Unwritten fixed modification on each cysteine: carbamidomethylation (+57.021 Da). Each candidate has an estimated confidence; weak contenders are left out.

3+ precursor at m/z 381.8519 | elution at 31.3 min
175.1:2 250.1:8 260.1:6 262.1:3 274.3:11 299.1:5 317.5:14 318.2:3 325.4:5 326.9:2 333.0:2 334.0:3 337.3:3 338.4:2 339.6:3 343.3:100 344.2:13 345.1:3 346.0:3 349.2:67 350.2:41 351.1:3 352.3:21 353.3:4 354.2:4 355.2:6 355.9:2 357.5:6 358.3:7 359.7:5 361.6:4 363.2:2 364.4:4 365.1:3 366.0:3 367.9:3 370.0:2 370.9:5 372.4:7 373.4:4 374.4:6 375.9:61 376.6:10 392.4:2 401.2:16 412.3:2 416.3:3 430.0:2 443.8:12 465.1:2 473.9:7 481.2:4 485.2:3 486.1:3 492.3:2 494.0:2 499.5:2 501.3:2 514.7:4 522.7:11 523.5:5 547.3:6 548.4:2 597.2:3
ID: VGRPHSS(+79.97)PAR - 0.95
Mods: phosphorylation on S7 | Elemental formula: C44H75N18O16P | Precursor mass error: -0.6 ppm | Intensity explained: 57% | Cleavages seen: 4 of 9 | From protein: T-complex protein 11-like protein 1 (Tcp11l1, Q8BTG3) | Precursor neutral mass: 1142.534 Da | Order taken from the database: G2-H5, P8-R10
What each peak is:
175.1 2 none
250.1 8 y5-H3PO4^2+
260.1 6 none
262.1 3 none
274.3 11 b5^2+
299.1 5 none
317.5 14 b6^2+
318.2 3 none
325.4 5 none
326.9 2 none
333.0 2 none
334.0 3 none
337.3 3 none
338.4 2 none
339.6 3 none
343.3 100 y3
344.2 13 none
345.1 3 none
346.0 3 none
349.2 67 precursor-H3PO4^3+
350.2 41 none
351.1 3 none
352.3 21 b7-H3PO4^2+
353.3 4 none
354.2 4 none
355.2 6 none
355.9 2 none
357.5 6 none
358.3 7 none
359.7 5 none
361.6 4 none
363.2 2 none
364.4 4 none
365.1 3 none
366.0 3 none
367.9 3 none
370.0 2 none
370.9 5 none
372.4 7 none
373.4 4 none
374.4 6 none
375.9 61 precursor-H2O^3+
376.6 10 none
392.4 2 none
401.2 16 b7^2+ or b8-H3PO4^2+
412.3 2 y4-H3PO4
416.3 3 none
430.0 2 none
443.8 12 none
465.1 2 none
473.9 7 none
481.2 4 none
485.2 3 none
486.1 3 none
492.3 2 none
494.0 2 none
499.5 2 none
501.3 2 none
514.7 4 none
522.7 11 y9^2+
523.5 5 none
547.3 6 b5
548.4 2 b5 isotope
597.2 3 y5

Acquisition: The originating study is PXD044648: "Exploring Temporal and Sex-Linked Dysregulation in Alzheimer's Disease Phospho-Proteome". Sample species: Mus musculus. Hippocampus lysed in 2% SDS with protease/phosphatase inhibitors, FASP digestion with LysC/trypsin, C18 desalting, TiO2 phosphopeptide enrichment; 300 ng injected, randomized; NanoAcquity UPLC with Orbitrap Elite LC-MS/MS. Sample conditions: material: hippocampus; time: 9 months of age; extract: TiO2-enriched phosphopeptides. Cleaved with trypsin. Fragment spectra were generated by CID and measured on LTQ Orbitrap Elite. Fragment tolerance: 0.5 m/z.